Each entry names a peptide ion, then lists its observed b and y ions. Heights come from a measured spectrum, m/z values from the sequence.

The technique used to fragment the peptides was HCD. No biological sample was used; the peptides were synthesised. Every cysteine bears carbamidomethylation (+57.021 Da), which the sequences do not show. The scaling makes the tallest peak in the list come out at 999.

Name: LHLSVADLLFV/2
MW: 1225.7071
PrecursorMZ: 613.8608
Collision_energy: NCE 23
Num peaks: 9
118.086 63 y1
265.155 543 y2
425.245 114 b8^2
481.787 194 b9^2
555.321 63 b10^2
736.399 83 b7
849.483 467 b8
962.567 999 b9
1109.635 93 b10

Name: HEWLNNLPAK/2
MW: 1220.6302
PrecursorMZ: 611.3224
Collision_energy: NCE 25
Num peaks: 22
147.113 165 y1
218.150 48 y2
267.109 999 b2
315.203 797 y3
397.683 53 b6^2
428.287 68 y4
453.188 162 b3
454.225 47 b7^2
502.751 14 b8^2
538.270 15 b9^2
542.330 39 y5
542.793 19 y9^2
566.272 87 b4
656.373 148 y6
680.315 49 b5
769.457 209 y7
794.358 161 b6
907.442 447 b7
955.536 827 y8
1004.495 7 b8
1075.532 48 b9
1084.579 361 y9

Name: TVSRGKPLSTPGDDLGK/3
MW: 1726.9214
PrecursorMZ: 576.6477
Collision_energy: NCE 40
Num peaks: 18
147.113 626 y1
159.113 63 y3^2
201.123 483 b2
204.134 570 y2
317.218 450 y3
351.177 331 y7^2
363.716 194 b7^2
432.245 169 y4
444.257 110 b4
547.272 60 y5
604.294 335 y6
629.373 592 b6
701.346 999 y7
706.362 160 b14^2
726.426 65 b7
802.394 136 y8
839.510 85 b8
889.426 165 y9

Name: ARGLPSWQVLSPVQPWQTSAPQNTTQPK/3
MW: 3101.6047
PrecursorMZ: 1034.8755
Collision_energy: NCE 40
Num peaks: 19
147.113 278 y1
244.166 901 y2
398.251 514 b4
448.741 177 b8^2
473.272 195 y4
574.320 123 y5
582.336 199 b6
688.362 188 y6
768.415 236 b7
896.474 685 b8
913.474 999 y8
984.511 266 y9
995.542 402 b9
1071.543 222 y10
1108.626 189 b10
1172.591 181 y11
1195.658 377 b11
1391.779 187 b13
1519.838 378 b14

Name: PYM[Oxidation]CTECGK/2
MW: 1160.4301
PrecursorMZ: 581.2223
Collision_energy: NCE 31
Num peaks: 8
147.113 314 y1
204.134 215 y2
261.123 776 b2
364.165 320 y3
532.696 292 y8^2
754.286 757 y6
901.321 999 y7
1064.385 729 y8

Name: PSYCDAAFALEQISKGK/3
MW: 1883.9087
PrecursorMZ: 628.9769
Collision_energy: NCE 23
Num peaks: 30
147.113 46 y1
185.092 287 b2
204.134 104 y2
330.706 26 y6^2
332.229 25 y3
348.155 19 b3
395.227 58 y7^2
419.261 137 y4
451.769 136 y8^2
487.287 88 y9^2
508.186 43 b4
532.345 99 y5
560.822 97 y10^2
631.859 114 y12^2
660.404 207 y6
689.372 99 y13^2
694.250 52 b6
765.287 218 b7
769.388 304 y14^2
789.446 274 y7
850.919 999 y15^2
869.909 25 b16^2
894.435 882 y16^2
902.531 143 y8
912.356 128 b8
973.568 110 y9
983.393 226 b9
1096.477 36 b10
1120.636 20 y10
1225.519 45 b11

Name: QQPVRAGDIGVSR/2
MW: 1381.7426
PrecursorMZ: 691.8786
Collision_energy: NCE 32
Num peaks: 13
175.119 226 y1
257.124 117 b2
262.151 43 y2
418.241 49 y4
531.325 999 y5
563.820 76 y11^2
646.352 31 y6
703.373 36 y7
774.410 105 y8
852.432 800 b8
1022.538 40 b10
1121.606 55 b11
1208.638 69 b12

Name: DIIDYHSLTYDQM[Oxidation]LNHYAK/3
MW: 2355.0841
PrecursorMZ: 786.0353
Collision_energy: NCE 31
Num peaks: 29
147.113 304 y1
218.150 248 y2
229.118 999 b2
342.202 126 b3
381.213 350 y3
446.721 30 y7^2
457.229 204 b4
510.750 43 y8^2
518.272 300 y4
568.264 44 y9^2
611.293 37 b10^2
632.315 249 y5
649.795 50 y10^2
668.806 30 b11^2
700.319 46 y11^2
745.399 296 y6
757.352 155 b6
800.377 29 y13^2
844.384 109 b7
868.907 168 y14^2
892.435 212 y7
950.438 87 y15^2
957.468 162 b8
1007.952 92 y16^2
1020.493 111 y8
1058.515 51 b9
1298.583 38 y10
1336.606 138 b11
1599.747 31 y13

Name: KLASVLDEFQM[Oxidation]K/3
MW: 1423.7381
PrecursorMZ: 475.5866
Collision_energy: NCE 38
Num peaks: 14
147.113 256 y1
242.186 92 b2
285.141 42 y4^2
294.148 509 y2
313.223 168 b3
400.255 169 b4
422.207 127 y3
499.324 999 b5
569.275 312 y4
612.408 79 b6
698.318 113 y5
727.435 155 b7
813.345 221 y6
856.477 54 b8

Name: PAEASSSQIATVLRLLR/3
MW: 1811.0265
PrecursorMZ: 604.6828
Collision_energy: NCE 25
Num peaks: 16
169.097 430 b2
175.119 51 y1
288.203 7 y2
298.140 229 b3
369.177 168 b4
456.209 58 b5
471.316 14 y8^2
527.858 28 y9^2
591.888 26 y10^2
635.404 121 y11^2
678.920 226 y12^2
722.436 529 y13^2
757.954 550 y14^2
819.465 11 b16^2
822.476 999 y15^2
857.994 542 y16^2